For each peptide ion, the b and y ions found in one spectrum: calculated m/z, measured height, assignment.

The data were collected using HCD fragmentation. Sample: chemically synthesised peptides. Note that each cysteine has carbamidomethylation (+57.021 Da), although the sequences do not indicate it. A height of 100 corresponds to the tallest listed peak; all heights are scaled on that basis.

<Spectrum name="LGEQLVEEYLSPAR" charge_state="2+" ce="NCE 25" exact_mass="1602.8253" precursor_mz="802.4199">
<x>171.113 175.119 300.155 343.209 428.214 430.241 541.298 543.325 640.366 652.846 706.388 717.367 745.878 769.409 835.431 898.452 964.473 1061.515 1063.542 1174.599 1176.626 1261.631 1304.684</x>
<i>4 4 9 47 28 61 30 23 27 7 31 3 2 9 33 9 100 12 75 14 30 8 6</i>
<ann>"b(2)" "y(1)" "b(3)" "y(3)" "b(4)" "y(4)" "b(5)" "y(5)" "b(6)" "y(11)^2" "y(6)" "y(12)^2" "y(13)^2" "b(7)" "y(7)" "b(8)" "y(8)" "b(9)" "y(9)" "b(10)" "y(10)" "b(11)" "y(11)"</ann>
</Spectrum>

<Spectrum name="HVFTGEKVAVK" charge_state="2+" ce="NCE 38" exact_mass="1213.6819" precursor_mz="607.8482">
<x>147.113 237.135 246.181 317.218 384.203 416.287 544.382 671.315 730.446 799.410 969.515 978.562 1077.630</x>
<i>81 100 12 19 12 9 12 27 14 13 10 42 15</i>
<ann>"y(1)" "b(2)" "y(2)" "y(3)" "b(3)" "y(4)" "y(5)" "b(6)" "y(7)" "b(7)" "b(9)" "y(9)" "y(10)"</ann>
</Spectrum>

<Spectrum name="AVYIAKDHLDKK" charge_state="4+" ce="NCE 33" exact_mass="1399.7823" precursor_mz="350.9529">
<x>147.113 171.113 275.208 378.206 390.235 442.253 477.772 503.319 534.314 615.846 640.378 755.405 883.500 954.537</x>
<i>76 29 100 10 29 24 71 29 24 10 52 71 29 48</i>
<ann>"y(1)" "b(2)" "y(2)" "y(6)^2" "y(3)" "y(7)^2" "y(8)^2" "y(4)" "y(9)^2" "y(10)^2" "y(5)" "y(6)" "y(7)" "y(8)"</ann>
</Spectrum>

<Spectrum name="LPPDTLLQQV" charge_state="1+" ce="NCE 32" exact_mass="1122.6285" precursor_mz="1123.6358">
<x>211.144 246.145 374.203 423.224 524.271 637.356 750.440 878.498 913.499 1006.557 1010.552</x>
<i>22 8 5 7 51 100 50 32 8 25 67</i>
<ann>"b(2)" "y(2)" "y(3)" "b(4)" "b(5)" "b(6)" "b(7)" "b(8)" "y(8)" "b(9)" "y(9)"</ann>
</Spectrum>

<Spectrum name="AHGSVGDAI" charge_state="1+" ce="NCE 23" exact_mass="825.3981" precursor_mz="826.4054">
<x>209.103 353.157 452.225 509.247 618.309 624.274 695.311 755.368</x>
<i>19 34 61 15 59 80 100 17</i>
<ann>"b(2)" "b(4)" "b(5)" "b(6)" "y(7)" "b(7)" "b(8)" "y(8)"</ann>
</Spectrum>

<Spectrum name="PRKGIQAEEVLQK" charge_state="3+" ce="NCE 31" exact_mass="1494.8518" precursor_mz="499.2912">
<x>147.113 244.166 254.161 275.171 276.684 340.714 376.232 388.255 439.278 440.754 487.324 505.275 552.362 554.809 611.351 616.366 675.380 680.420 745.409 816.446 1108.611</x>
<i>100 8 12 24 12 8 16 16 4 20 12 48 12 84 48 28 16 8 28 44 4</i>
<ann>"y(1)" "y(4)^2" "b(2)" "y(2)" "b(5)^2" "b(6)^2" "b(7)^2" "y(3)" "b(4)" "b(8)^2" "y(4)" "b(9)^2" "b(5)" "b(10)^2" "b(11)^2" "y(5)" "b(12)^2" "b(6)" "y(6)" "y(7)" "b(10)"</ann>
</Spectrum>

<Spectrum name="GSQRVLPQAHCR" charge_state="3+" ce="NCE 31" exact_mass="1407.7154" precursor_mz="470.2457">
<x>145.061 175.119 215.114 236.608 264.648 272.126 321.190 335.150 336.156 369.716 384.682 429.220 433.746 441.224 469.264 472.209 528.289 543.246 568.809 632.838 641.373 671.304 768.357 866.484 881.441 937.521</x>
<i>4 8 5 20 10 12 11 21 3 21 44 25 7 3 3 48 51 81 3 11 100 33 72 11 3 8</i>
<ann>"b(2)" "y(1)" "b(4)^2" "y(3)^2" "b(5)^2" "y(4)^2" "b(6)^2" "y(2)" "y(5)^2" "b(7)^2" "y(6)^2" "b(4)" "b(8)^2" "y(7)^2" "b(9)^2" "y(3)" "b(5)" "y(4)" "y(9)^2" "y(10)^2" "b(6)" "y(5)" "y(6)" "b(8)" "y(7)" "b(9)"</ann>
</Spectrum>

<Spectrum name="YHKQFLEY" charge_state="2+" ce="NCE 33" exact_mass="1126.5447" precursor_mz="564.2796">
<x>182.081 301.130 311.124 352.679 409.221 414.219 429.224 473.743 482.748 557.283 704.352 817.436 827.430 946.478 964.489</x>
<i>100 99 8 7 9 5 12 21 30 27 27 24 49 16 10</i>
<ann>"y(1)" "b(2)" "y(2)" "b(5)^2" "b(6)^2" "y(6)^2" "b(3)" "b(7)^2" "y(7)^2" "b(4)" "b(5)" "b(6)" "y(6)" "b(7)" "y(7)"</ann>
</Spectrum>

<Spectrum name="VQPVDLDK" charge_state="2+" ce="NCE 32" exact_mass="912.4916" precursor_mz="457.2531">
<x>147.113 228.134 262.140 343.690 375.224 490.251 589.319 686.372</x>
<i>6 31 10 11 14 26 9 100</i>
<ann>"y(1)" "b(2)" "y(2)" "y(6)^2" "y(3)" "y(4)" "y(5)" "y(6)"</ann>
</Spectrum>

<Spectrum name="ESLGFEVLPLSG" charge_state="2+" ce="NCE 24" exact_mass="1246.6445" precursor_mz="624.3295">
<x>163.071 217.082 373.208 486.292 663.298 714.403 762.367 875.451 972.504 1085.588</x>
<i>43 4 100 27 4 6 19 41 9 19</i>
<ann>"y(2)" "b(2)" "y(4)" "y(5)" "b(6)" "y(7)" "b(7)" "b(8)" "b(9)" "b(10)"</ann>
</Spectrum>

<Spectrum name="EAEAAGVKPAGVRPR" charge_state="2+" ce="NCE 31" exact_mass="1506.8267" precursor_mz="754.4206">
<x>175.119 201.087 272.172 330.130 376.730 401.167 440.777 472.204 490.312 518.822 529.225 554.341 584.363 589.859 628.294 654.381 655.400 667.365 689.899 752.453 880.548 979.616 1036.637 1107.675 1178.712 1236.670</x>
<i>6 30 34 27 8 14 24 7 11 24 23 18 6 66 14 17 11 9 51 100 49 11 28 10 6 13</i>
<ann>"y(1)" "b(2)" "y(2)" "b(3)" "y(7)^2" "b(4)" "y(8)^2" "b(5)" "y(9)^2" "y(10)^2" "b(6)" "y(11)^2" "y(5)" "y(12)^2" "b(7)" "y(13)^2" "y(6)" "b(14)^2" "y(14)^2" "y(7)" "y(8)" "y(9)" "y(10)" "y(11)" "y(12)" "b(13)"</ann>
</Spectrum>

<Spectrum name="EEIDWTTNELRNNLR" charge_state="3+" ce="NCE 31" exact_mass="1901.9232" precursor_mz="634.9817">
<x>175.119 259.092 393.241 457.762 514.783 516.289 565.307 615.831 708.871 766.384 822.926 887.448</x>
<i>5 17 6 2 6 1 24 79 75 100 46 4</i>
<ann>"y(1)" "b(2)" "y(6)^2" "y(7)^2" "y(8)^2" "y(4)" "y(9)^2" "y(10)^2" "y(11)^2" "y(12)^2" "y(13)^2" "y(14)^2"</ann>
</Spectrum>